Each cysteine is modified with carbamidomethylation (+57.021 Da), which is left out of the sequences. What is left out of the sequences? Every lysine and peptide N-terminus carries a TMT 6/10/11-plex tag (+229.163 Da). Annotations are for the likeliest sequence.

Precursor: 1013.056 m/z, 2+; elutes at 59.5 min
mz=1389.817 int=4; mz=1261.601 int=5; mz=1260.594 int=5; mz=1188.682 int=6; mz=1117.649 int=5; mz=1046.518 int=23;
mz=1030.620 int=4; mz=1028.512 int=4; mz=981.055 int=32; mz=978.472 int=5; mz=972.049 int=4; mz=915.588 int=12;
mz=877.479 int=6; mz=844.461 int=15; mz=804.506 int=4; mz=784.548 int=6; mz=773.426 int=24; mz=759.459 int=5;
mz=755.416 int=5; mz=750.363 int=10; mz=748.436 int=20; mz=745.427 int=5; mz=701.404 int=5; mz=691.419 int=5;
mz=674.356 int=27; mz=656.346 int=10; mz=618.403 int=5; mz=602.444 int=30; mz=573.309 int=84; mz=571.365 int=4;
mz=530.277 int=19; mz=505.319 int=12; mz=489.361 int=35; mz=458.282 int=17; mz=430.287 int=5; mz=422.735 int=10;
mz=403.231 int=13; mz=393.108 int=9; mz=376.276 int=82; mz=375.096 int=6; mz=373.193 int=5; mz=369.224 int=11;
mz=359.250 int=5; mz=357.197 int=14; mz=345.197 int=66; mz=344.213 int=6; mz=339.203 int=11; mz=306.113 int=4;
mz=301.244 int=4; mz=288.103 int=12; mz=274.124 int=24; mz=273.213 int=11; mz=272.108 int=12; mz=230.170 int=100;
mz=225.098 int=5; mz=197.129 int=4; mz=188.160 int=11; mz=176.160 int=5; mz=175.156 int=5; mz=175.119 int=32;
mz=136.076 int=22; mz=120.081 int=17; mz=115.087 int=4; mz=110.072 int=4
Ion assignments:
m/z 376.276: y1 +K
m/z 489.361: y2 +L
m/z 602.444: y3 +L
m/z 345.197: b1 +D
m/z 458.282: b2 +L
m/z 573.309: b3 +D
m/z 674.356: b4 +T
m/z 773.426: b5 +V
m/z 844.461: b6 +A
m/z 1046.518: b8 +SD
m/z 359.250: y1-NH3
m/z 915.588: y6-CH4SO
m/z 1030.620: y7-CH4SO
m/z 1117.649: y8-CH4SO
m/z 1188.682: y9-CH4SO
m/z 656.346: b4-H2O
m/z 755.416: b5-H2O
m/z 1028.512: b8-H2O
m/z 1260.594: b10-CH4SO
m/z 430.287: a2
m/z 745.427: a5
m/z 981.055: prec-CH4SO 2+
m/z 230.170: tag ion
m/z 1261.601: b10-CH4SO 13C
Top candidate: DLDTVASDM[+15.9949]MVLLK, low; else DLDTVASDMM[+15.9949]VLLK, low
Positional isomers that this scan does not fully resolve.

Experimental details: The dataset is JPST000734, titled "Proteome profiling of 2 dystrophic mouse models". Sample from Mus musculus. Recorded for this sample: strain: C57BL/6 background; material: tibialis anterior muscle; health: mixed: healthy and Duchenne muscular dystrophy models; time: 80 weeks of age; multiplexed genotypes: wild type, mdx, mdx52 (3 mice each); fraction: IEF fraction 08. Proteolytic enzyme: trypsin. Which instrument and fragmentation? Q Exactive and HCD.